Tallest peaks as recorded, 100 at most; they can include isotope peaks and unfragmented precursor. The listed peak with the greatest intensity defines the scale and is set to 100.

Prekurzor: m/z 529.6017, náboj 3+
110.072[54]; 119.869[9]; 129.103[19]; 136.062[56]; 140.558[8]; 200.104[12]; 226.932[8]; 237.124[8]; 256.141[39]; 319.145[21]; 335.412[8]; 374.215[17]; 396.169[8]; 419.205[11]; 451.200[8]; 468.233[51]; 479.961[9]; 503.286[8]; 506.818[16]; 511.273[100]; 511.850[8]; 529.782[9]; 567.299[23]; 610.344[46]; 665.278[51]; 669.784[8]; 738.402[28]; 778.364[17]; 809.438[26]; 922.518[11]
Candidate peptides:
- RNS[Phospho]QVLAQVHAQR (confidence 0.99)
PTMs: phosphorylation on S3
Molecular formula: C62H108N25O22P
Backbone bonds with an ion: 6 of 12
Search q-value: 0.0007
Measured neutral mass: 1585.783 Da
Interpreted peaks: 374.215 is y3, 511.273 is y4, 256.141 is y4^2, 610.344 is y5, 738.402 is y6, 809.438 is y7, 922.518 is y8, 665.278 is b5, 778.364 is b6, 468.233 is b4-H3PO4, 567.299 is b5-H3PO4, 200.104 is internal-AQ, 110.072 is imm. H

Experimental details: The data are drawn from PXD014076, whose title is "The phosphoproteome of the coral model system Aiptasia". Sample: Exaiptasia diaphana. Protease used: trypsin. Multiply charged fragments may be listed at their singly charged m/z, since the data were charge-deconvoluted.